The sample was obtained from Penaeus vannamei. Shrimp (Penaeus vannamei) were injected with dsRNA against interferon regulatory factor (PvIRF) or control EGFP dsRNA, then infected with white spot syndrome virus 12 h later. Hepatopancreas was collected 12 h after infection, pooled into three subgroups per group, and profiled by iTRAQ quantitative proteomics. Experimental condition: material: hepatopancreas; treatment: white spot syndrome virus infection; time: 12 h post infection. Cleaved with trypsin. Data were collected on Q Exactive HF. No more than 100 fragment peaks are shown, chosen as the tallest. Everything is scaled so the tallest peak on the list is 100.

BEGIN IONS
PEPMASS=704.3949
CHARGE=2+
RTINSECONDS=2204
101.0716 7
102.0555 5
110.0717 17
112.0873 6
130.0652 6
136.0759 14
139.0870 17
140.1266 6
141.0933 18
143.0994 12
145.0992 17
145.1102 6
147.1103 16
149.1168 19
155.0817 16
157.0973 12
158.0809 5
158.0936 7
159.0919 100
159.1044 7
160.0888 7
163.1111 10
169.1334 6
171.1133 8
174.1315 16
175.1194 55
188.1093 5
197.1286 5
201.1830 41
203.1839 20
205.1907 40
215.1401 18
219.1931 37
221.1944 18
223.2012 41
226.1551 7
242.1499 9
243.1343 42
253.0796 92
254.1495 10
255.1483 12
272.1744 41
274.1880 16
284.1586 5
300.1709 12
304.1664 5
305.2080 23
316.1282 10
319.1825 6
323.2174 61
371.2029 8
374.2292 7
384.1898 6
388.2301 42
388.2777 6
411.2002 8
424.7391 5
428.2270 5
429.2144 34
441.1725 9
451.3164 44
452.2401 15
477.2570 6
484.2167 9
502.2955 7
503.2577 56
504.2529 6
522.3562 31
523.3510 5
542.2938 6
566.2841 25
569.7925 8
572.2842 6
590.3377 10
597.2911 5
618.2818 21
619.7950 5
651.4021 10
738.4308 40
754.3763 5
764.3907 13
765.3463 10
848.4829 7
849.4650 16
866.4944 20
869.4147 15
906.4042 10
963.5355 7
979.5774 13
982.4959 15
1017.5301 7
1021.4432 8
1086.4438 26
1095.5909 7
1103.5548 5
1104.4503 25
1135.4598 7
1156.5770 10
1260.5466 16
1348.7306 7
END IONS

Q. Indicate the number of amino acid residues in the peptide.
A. Length: 9 residues.

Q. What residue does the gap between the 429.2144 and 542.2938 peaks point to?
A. Spacing 113.0794 -> leucine or isoleucine (L/I), residue mass 113.0841.

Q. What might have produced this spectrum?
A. IEWLQSEAK[iTRAQ8plex]
Confidence in the match: 99%

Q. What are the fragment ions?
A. imm. W = 159.0919, y1 = 451.3164, b2 = 243.1343, y4 = 738.4308, b3 = 429.2144, y2 = 522.3562, y5 = 866.4944, a2 = 215.1401, y5-NH3 = 849.4650, b7-NH3 = 869.4147, y6 = 979.5774, y3 = 651.4021, b3-H2O = 411.2002, imm. Q = 101.0716, y5-H2O = 848.4829, b4 = 542.2938, imm. E = 102.0555, internal WLQ = 428.2270, y5-H2O(2+) = 424.7391

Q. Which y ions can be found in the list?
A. y1, y2, y3, y4, y5 and y6.

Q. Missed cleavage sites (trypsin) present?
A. No, none.

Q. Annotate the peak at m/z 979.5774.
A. m/z 979.5774: y6, the last 6 residues (LQSEAK), charge 1+.

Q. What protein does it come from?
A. Deoxyhypusine hydroxylase (C7M84_001682, A0A3R7PQN5), residues 129 to 137.